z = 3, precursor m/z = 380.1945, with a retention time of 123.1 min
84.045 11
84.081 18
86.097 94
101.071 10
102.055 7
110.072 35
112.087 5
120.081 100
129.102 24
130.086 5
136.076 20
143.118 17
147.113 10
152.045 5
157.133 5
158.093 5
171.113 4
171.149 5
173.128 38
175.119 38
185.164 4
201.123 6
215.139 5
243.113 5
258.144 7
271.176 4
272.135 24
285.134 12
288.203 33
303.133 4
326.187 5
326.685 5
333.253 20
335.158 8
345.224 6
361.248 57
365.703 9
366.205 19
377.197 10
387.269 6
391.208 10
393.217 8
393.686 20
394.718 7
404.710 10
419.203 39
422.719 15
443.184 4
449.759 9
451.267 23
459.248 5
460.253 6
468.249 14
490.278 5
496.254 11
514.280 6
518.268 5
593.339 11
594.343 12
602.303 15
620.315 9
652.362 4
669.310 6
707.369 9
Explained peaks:
mz,ion
147.11,y(1)+
707.37,y(6)+
422.72,y(7)++
496.25,y(8)++
129.10,y(1)-H2O+
130.09,y(1)-NH3+
84.05,E-H2O immonium
84.08,K-NH3 immonium
86.10,L/I immonium
102.06,E immonium
110.07,H immonium
120.08,F immonium
Shortlist:
#1 FFHEGFNLK	good, 95%
Mods: none | Share of listed intensity explained: 35% | Cleavages seen: 4 of 8 | Residues the ladder does not order: E4-L8

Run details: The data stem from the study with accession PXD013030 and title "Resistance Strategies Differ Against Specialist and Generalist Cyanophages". Sample conditions: organism: Synechococcus; treatment: uninfected. Proteins were subjected to digestion with trypsin. These are HCD spectra acquired on Q Exactive.